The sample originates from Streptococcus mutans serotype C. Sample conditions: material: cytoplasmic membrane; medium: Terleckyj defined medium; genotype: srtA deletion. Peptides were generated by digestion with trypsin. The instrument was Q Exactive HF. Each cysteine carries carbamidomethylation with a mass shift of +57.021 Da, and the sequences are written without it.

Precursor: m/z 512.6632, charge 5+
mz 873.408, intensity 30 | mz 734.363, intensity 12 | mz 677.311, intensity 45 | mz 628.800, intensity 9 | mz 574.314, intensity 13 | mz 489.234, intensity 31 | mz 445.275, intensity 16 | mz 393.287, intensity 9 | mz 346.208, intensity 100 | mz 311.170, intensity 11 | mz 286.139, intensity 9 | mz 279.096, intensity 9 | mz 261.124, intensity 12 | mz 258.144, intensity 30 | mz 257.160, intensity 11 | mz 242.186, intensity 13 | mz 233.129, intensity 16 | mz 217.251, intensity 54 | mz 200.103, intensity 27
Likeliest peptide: KLPYLDIHSFQHDIYDEVAQK
Confidence: 60%
Not ruled out: -
Precursor neutral mass: 2558.280 Da
Annotation: 242.186 -> b2, 257.160 -> y2-H2O, 258.144 -> y2-NH3, 346.208 -> y3, 445.275 -> y4, 489.234 -> int(PYLD), 574.314 -> y5